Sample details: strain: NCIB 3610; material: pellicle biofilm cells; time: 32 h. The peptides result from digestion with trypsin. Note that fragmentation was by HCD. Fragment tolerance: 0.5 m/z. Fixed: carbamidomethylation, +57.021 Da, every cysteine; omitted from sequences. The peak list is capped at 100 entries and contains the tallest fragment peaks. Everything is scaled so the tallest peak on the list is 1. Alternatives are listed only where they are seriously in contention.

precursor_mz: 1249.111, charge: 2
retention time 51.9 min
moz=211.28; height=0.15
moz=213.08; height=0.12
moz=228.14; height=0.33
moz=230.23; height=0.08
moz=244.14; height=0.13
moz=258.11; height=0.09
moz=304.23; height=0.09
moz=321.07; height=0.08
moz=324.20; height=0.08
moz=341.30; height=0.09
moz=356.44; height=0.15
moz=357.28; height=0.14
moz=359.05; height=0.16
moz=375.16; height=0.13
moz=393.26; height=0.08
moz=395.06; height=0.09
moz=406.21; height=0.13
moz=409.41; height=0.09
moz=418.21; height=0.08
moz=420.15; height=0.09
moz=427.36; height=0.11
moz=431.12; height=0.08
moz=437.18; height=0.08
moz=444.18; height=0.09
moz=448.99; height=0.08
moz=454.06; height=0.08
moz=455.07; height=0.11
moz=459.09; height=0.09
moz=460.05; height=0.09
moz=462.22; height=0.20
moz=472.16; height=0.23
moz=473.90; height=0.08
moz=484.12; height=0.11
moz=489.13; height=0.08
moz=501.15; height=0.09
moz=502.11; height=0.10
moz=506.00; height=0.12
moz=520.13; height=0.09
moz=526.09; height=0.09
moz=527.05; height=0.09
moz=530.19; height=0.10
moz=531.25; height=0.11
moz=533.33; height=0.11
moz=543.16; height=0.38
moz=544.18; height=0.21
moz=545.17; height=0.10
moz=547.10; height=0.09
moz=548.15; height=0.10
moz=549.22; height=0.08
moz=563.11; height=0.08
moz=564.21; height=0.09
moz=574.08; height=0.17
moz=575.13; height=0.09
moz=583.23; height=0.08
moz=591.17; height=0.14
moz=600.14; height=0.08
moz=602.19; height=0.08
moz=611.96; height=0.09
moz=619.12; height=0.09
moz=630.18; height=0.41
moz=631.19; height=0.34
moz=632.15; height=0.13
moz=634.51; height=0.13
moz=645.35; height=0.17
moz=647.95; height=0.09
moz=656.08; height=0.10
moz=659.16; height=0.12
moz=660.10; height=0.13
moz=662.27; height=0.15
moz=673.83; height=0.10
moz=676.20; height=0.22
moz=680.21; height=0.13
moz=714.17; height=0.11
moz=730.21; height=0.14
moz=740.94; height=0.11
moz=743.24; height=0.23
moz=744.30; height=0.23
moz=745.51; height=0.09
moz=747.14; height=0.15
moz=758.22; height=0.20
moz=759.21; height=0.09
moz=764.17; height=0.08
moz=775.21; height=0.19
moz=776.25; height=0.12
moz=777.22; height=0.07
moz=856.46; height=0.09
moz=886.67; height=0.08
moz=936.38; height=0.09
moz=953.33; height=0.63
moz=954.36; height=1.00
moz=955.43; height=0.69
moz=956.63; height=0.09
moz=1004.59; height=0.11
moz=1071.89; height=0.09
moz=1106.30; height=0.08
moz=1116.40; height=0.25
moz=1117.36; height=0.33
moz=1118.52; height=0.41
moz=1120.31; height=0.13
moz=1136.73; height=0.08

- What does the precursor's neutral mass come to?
  The value is 2496.207 Da, the product of (m/z − 1.00728) and 2.

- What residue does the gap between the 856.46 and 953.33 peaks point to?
  Between the peaks lies a gap of 96.87, matching proline (P), for which the residue mass is 97.05.

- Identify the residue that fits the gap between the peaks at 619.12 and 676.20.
  They sit 57.08 apart, and that matches glycine (G) (residue mass 57.02).

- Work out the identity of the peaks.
  228.14 = b(2); 406.21 = y(3); 454.06 = b(4)-H2O; 455.07 = b(4)-NH3; 472.16 = b(4); 526.09 = y(4)-NH3; 543.16 = y(4); 591.17 = a(5); 602.19 = b(5)-NH3; 619.12 = b(5); 630.18 = y(5); 659.16 = b(6)-NH3; 676.20 = b(6); 743.24 = y(6); 758.22 = b(7)-NH3; 759.21 = b(7)-NH3 iso1; 775.21 = b(7); 776.25 = b(7) iso1; 856.46 = y(7); 936.38 = y(8)-NH3; 953.33 = y(8); 1116.40 = y(9)

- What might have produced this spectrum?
  LNEDFGVQTDVYYPILSHMQK
Est. probability: 0.99
Not ruled out: none

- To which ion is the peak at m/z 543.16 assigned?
  mz=543.16; ion=y(4); description=the last 4 residues (HMQK), charge 1+

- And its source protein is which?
  3-oxo-glucose-6-phosphate:glutamate aminotransferase (ntdA, O07566), residues 367 to 387.